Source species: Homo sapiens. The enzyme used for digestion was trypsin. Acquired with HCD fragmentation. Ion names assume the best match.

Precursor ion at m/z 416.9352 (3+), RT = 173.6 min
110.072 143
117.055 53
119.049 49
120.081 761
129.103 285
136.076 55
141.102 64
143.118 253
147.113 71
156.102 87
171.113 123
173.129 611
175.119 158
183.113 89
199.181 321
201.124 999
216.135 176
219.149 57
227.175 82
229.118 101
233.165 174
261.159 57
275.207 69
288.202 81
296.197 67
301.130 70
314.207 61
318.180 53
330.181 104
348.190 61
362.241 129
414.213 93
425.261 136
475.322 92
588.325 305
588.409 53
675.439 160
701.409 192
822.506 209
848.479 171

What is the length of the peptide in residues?
It has 11 residues.

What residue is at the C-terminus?
Lysine (K)

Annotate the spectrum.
{"147.113": "y1 +K", "275.207": "y2 +K", "362.241": "y3 +S", "475.322": "y4 +L", "588.409": "y5 +L", "675.439": "y6 +S", "822.506": "y7 +F", "227.175": "b2 +II", "314.207": "b3 +S", "129.103": "y1-H2O", "296.197": "b3-H2O", "199.181": "a2", "330.181": "int(SLF-H2O)", "348.190": "int(SLF)", "120.081": "Imm-F"}

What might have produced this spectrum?
IISLFSLLSKK
Confidence: 99%
Other possibilities: nothing close

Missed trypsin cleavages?
Total missed: 1 (after K10).

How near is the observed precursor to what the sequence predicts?
That is an error of -1.2 ppm, since the calculated m/z is 416.9357.

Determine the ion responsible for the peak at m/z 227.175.
The identity of the m/z 227.175 peak is b2: the first 2 residues (II), charge 1+.

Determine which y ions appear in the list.
y1, y2, y3, y4, y5, y6 and y7.